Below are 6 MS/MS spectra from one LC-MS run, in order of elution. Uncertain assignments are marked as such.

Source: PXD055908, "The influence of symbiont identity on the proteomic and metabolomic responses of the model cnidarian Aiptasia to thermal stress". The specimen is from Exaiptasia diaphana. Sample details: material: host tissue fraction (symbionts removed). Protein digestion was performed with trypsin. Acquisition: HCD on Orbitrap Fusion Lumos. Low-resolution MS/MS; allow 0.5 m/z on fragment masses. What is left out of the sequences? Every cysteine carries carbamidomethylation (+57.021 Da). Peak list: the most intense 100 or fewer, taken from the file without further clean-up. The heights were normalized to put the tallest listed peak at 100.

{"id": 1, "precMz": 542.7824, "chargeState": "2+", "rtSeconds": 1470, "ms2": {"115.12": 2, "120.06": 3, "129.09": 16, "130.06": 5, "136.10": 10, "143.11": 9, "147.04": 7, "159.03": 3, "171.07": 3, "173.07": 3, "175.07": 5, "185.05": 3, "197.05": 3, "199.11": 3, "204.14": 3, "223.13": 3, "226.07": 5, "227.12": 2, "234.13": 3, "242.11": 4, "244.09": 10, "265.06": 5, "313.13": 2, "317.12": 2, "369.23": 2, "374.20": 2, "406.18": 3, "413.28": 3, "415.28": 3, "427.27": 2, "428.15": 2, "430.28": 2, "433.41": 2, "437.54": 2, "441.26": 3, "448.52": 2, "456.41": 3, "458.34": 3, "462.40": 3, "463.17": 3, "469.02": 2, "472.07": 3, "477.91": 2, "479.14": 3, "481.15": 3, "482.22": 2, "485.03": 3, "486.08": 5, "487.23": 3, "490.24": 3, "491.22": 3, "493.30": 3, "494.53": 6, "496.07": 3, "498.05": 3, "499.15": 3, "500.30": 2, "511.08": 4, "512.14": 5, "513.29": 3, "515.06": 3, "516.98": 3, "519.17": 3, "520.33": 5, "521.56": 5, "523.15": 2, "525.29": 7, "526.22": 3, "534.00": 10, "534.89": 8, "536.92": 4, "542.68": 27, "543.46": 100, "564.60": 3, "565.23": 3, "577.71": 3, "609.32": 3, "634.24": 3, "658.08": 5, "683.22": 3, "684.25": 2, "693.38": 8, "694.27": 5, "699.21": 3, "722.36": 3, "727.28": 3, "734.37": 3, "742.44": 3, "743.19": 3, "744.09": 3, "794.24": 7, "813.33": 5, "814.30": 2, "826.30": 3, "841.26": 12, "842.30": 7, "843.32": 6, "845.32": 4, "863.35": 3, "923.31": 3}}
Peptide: unknown
Neutral mass: 1083.550 Da

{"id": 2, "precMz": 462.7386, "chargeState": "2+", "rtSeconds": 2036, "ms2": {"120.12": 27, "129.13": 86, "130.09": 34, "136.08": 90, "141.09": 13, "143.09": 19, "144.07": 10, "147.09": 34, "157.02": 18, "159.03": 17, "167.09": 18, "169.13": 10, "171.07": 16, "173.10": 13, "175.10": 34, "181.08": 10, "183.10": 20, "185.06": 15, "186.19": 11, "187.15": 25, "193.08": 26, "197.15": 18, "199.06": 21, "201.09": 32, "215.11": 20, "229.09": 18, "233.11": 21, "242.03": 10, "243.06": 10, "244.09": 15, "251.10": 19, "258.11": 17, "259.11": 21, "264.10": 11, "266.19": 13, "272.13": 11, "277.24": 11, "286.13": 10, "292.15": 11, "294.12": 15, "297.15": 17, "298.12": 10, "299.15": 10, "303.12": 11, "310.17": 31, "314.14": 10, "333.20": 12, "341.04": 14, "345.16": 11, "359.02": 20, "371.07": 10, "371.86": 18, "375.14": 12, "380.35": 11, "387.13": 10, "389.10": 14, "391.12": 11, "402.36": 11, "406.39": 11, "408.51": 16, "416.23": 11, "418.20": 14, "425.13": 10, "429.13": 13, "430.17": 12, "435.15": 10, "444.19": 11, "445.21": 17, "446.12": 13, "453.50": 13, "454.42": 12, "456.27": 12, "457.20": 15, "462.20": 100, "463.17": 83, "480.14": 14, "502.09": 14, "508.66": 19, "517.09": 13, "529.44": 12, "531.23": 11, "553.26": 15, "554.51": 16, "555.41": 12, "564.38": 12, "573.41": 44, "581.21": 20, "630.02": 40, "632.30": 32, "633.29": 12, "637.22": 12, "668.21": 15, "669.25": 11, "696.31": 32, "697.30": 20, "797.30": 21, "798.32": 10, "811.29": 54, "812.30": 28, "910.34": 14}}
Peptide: LDDTGIYK (probable, 95%)
Precursor error: +2.8 ppm; Matched intensity: 24%; Source protein: non-specific serine/threonine protein kinase (A0A913YCT5); Neutral mass: 923.463 Da
Ions assigned:
136.08: Y immonium
129.13: y1-H2O
811.29: y7
147.09: y1
201.09: a2
696.31: y6
310.17: y2
812.30: y7 13C
581.21: y5
229.09: b2
445.21: b4
502.09: b5
292.15: y2-H2O

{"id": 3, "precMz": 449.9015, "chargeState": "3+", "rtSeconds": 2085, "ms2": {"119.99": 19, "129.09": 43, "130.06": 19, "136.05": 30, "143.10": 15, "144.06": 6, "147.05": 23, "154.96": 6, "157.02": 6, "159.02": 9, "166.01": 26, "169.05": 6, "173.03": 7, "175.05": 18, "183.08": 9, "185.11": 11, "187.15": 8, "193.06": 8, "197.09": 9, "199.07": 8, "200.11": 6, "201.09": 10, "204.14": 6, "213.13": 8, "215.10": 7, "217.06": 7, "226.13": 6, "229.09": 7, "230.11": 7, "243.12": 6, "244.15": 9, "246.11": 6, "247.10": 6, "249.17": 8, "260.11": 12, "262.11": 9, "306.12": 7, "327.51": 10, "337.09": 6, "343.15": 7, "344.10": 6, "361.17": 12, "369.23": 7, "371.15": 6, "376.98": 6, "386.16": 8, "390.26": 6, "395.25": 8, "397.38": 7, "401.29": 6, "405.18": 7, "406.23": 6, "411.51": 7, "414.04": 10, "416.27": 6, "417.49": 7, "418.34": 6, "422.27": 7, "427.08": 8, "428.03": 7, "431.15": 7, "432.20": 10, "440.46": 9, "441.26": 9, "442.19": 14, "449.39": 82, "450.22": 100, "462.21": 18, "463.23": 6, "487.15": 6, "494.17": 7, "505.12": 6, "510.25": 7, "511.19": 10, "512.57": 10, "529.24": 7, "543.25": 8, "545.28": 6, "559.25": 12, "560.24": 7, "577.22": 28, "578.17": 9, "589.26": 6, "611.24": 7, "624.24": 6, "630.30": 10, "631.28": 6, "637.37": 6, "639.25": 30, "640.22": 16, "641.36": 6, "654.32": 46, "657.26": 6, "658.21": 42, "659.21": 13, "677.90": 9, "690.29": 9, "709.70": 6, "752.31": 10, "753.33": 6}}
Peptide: DRAVSELDTVSR (secure, 98%)
Precursor error: +2.7 ppm; Matched intensity: 20%; Source protein: Uncharacterized protein (A0A913WWD4); Neutral mass: 1346.683 Da
Ions assigned:
658.21: b6
577.22: y5
175.05: y1
462.21: y4
442.19: b4
659.21: b6 13C
559.25: y5-H2O
361.17: y3
511.19: b5-H2O
262.11: y2
578.17: y5 13C
690.29: y6
244.15: a2 or y2-H2O
386.16: b7 2+
343.15: b3
529.24: b5
463.23: y4 13C
157.02: y1-H2O

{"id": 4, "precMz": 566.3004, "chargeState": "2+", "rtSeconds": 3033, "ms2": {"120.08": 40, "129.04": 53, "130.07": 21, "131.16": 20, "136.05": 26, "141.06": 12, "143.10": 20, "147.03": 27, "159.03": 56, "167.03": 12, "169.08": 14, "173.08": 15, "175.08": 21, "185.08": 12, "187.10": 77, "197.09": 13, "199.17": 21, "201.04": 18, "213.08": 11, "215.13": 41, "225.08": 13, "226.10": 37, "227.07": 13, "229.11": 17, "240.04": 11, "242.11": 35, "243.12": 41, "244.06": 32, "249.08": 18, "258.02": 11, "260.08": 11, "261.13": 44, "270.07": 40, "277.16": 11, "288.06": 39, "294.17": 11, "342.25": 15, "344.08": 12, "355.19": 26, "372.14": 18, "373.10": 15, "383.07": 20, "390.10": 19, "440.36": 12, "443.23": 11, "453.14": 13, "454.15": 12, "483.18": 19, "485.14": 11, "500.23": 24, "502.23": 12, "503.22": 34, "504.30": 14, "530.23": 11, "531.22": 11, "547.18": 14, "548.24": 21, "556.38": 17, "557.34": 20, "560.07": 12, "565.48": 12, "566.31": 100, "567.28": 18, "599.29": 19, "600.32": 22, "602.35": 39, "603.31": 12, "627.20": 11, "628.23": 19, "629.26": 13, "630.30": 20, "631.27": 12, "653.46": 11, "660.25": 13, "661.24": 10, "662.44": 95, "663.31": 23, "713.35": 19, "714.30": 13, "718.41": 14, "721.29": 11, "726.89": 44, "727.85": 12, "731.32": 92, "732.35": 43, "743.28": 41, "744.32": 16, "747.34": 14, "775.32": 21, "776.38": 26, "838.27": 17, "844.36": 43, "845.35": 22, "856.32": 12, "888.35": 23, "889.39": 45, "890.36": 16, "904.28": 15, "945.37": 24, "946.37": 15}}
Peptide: DATIEVLENK (secure, 99%)
Precursor error: +3.8 ppm; Matched intensity: 36%; Source protein: Uncharacterized protein (A0A913XQA7); Neutral mass: 1130.586 Da
Ions assigned:
731.32: y6
187.10: b2
159.03: a2
129.04: y1-H2O
261.13: y2
844.36: y7
732.35: y6 13C
243.12: y2-H2O
270.07: b3-H2O
288.06: b3
602.35: y5
503.22: y4
147.03: y1
945.37: y8
845.35: y7 13C
557.34: precursor-H2O 2+
383.07: b4-H2O
390.10: y3
713.35: y6-H2O
372.14: y3-H2O
946.37: y8 13C
504.30: y4 13C
169.08: b2-H2O
603.31: y5 13C
260.08: a3
530.23: b5

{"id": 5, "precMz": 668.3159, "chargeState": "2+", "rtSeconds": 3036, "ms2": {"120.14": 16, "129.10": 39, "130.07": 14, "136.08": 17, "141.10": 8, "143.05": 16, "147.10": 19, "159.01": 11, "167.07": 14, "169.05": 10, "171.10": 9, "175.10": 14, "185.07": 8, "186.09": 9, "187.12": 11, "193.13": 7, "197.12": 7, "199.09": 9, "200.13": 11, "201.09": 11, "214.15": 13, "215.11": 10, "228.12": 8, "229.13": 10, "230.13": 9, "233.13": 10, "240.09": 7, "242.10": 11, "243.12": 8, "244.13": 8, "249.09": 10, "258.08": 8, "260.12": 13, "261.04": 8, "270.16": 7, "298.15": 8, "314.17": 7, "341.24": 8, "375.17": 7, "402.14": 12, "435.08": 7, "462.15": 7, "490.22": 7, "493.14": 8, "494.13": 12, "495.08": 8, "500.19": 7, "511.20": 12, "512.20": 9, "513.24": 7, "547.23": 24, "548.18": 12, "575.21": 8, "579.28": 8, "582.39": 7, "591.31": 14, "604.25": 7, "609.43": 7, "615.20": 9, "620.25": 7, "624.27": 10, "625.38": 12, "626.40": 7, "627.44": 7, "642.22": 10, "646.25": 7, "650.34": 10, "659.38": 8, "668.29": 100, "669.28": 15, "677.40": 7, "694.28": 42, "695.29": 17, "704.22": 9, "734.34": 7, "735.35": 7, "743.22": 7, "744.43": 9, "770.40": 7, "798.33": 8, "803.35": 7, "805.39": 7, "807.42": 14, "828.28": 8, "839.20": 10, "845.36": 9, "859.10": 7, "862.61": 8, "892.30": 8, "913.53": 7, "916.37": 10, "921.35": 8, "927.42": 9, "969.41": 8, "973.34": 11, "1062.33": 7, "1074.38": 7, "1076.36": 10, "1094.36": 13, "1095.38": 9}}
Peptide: EGGGNNIFGDDIK (secure, 99%)
Precursor error: +5.2 ppm; Matched intensity: 29%; Source protein: Glutathione synthetase (A0A913Y6T9); Neutral mass: 1334.617 Da
Ions assigned:
694.28: y6
129.10: y1-H2O
547.23: y5
147.10: y1
695.29: y6 13C
120.14: F immonium
807.42: y7
260.12: y2
511.20: b6-H2O
159.01: a2
187.12: b2
242.10: y2-H2O
1076.36: b11
642.22: b7
624.27: b7-H2O
169.05: b2-H2O
244.13: b3
921.35: y8
659.38: precursor-H2O 2+
575.21: y11 2+
828.28: b9-H2O
375.17: y3
490.22: y4

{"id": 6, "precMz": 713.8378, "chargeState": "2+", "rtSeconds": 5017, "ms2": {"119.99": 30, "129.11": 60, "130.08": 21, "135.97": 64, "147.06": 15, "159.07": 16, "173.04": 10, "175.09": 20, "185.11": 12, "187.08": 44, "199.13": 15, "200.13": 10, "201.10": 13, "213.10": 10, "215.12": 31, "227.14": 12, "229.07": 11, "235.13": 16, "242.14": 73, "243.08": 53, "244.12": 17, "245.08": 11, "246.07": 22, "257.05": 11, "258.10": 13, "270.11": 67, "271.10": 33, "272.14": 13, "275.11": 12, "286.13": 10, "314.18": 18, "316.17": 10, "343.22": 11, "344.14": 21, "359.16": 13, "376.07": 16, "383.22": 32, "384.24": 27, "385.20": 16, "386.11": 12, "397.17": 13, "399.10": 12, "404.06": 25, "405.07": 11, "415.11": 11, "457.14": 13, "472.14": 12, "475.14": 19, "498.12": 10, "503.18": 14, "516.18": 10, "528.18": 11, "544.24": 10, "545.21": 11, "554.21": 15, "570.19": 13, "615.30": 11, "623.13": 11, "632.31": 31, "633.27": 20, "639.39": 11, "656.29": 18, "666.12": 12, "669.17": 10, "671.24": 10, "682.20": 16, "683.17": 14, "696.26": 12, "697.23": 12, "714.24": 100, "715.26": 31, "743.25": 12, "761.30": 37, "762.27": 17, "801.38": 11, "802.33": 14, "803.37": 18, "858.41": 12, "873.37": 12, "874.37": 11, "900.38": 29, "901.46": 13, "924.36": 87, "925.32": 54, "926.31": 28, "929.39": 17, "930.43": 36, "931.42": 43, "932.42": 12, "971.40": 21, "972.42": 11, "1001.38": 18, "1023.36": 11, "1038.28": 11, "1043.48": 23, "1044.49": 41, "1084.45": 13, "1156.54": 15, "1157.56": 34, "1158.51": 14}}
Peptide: (-17.03)-QEYVYECLIAR (probable, 90%)
Precursor error: +0.8 ppm; Matched intensity: 22%; Neutral mass: 1425.661 Da
Ions assigned:
924.36: y7
135.97: Y immonium
925.32: y7 13C
761.30: y6
632.31: y5
404.06: b3
246.07: y2
175.09: y1
475.14: a4
762.27: y6 13C
376.07: a3
503.18: b4
359.16: y3
472.14: y4
666.12: b5
229.07: y2-NH3
1023.36: y8
213.10: a2